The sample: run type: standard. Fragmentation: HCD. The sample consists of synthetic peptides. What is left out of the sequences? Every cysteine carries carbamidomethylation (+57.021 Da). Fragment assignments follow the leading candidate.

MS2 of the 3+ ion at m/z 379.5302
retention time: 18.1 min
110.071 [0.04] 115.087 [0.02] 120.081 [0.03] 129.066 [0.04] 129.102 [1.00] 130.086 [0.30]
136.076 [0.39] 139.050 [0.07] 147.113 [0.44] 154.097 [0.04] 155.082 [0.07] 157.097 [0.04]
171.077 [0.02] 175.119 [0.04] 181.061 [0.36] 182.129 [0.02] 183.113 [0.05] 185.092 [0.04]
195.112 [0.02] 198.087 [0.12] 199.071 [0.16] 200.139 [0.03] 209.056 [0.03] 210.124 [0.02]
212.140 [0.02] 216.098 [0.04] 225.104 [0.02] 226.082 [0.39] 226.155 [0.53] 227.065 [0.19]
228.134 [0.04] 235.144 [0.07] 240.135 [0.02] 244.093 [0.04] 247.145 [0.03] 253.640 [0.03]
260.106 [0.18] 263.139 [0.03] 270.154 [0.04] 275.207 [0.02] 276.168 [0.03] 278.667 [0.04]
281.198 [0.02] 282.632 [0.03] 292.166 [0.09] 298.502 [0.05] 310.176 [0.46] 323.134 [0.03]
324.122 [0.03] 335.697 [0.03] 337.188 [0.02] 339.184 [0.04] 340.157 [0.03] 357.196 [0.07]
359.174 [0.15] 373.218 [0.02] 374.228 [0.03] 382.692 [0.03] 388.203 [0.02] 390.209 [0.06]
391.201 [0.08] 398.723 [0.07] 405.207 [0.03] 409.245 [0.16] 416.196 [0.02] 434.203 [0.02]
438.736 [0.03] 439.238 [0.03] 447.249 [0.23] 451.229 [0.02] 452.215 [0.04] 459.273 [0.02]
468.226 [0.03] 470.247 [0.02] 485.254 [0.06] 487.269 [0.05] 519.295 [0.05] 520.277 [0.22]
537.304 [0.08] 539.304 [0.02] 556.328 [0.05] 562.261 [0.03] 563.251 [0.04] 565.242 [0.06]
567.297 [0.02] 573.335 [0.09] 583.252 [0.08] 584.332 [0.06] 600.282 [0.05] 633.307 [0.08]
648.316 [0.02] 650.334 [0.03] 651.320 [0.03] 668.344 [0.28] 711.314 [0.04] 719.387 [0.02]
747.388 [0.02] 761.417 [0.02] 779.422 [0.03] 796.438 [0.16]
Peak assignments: {"y1-18": 129.102, "y1-17": 130.086, "Imm-Y": 136.076, "y1": 147.113, "internal-QV-28": 200.139, "a2": 216.098, "b2-18": 226.082, "internal-PK": 226.155, "b2-17": 227.065, "internal-QV": 228.134, "internal-VY-28": 235.144, "b2": 244.093, "internal-MQ": 260.106, "internal-VY": 263.139, "y2-18": 292.166, "y7(3+)": 298.502, "y2": 310.176, "b3-18": 323.134, "b3-17": 324.122, "internal-PKM": 357.196, "internal-MQV": 359.174, "internal-KMQ": 388.203, "y6-17(2+)": 390.209, "internal-QVY": 391.201, "y6(2+)": 398.723, "b7-18(2+)": 405.207, "y3": 409.245, "y7-17(2+)": 438.736, "y7-17(2+) M+1": 439.238, "y7(2+)": 447.249, "b4-18": 451.229, "b4-17": 452.215, "internal-PKMQ": 485.254, "internal-KMQV": 487.269, "y4-18": 519.295, "y4-17": 520.277, "y4": 537.304, "b5-17": 583.252, "b5": 600.282, "y5-17": 651.320, "y5": 668.344, "b6-17": 711.314, "internal-PKMQVY": 747.388, "y6": 796.438}
Putative peptide: QDPKMQVYK (0.99)
Modified residues: none | Calculated mass: 1135.5696 Da | Mass error: -0.7 ppm | Matched intensity: 73% | Residues the ladder does not order: Q1-D2